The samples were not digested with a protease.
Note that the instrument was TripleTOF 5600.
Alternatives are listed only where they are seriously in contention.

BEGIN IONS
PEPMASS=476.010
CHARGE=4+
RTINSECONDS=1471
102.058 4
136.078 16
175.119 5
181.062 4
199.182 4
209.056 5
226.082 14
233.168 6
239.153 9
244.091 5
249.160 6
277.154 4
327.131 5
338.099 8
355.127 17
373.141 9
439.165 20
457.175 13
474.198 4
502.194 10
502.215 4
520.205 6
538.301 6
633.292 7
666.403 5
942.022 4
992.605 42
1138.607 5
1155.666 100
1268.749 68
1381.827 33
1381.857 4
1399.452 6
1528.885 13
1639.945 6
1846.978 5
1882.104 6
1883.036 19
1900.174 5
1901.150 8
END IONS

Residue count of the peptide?
Residues: 15.

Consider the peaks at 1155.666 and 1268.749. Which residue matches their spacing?
The gap is 113.083, which matches leucine or isoleucine (L/I), residue mass 113.084.

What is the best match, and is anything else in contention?
ENEFILYAVRKSIYR (prob. 99%)

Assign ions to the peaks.
102.06 -> a1; 136.08 -> imm. Y; 175.12 -> y1; 226.08 -> b2-H2O; 244.09 -> b2; 249.16 -> internal LY-CO; 277.15 -> internal LY; 355.13 -> b3-H2O; 373.14 -> b3; 502.19 -> b4-H2O; 520.21 -> b4; 538.30 -> y4; 633.29 -> b5; 666.40 -> y5; 992.61 -> y8; 1155.67 -> y9; 1268.75 -> y10; 1381.83 -> y11; 1528.89 -> y12; 1639.95 -> y13-H2O

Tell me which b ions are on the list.
b2, b3, b4 and b5.

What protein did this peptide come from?
Sortilin-related receptor (SORL1, Q92673), residues 757 to 771.

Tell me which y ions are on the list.
y1, y4, y5, y8, y9, y10, y11 and y12.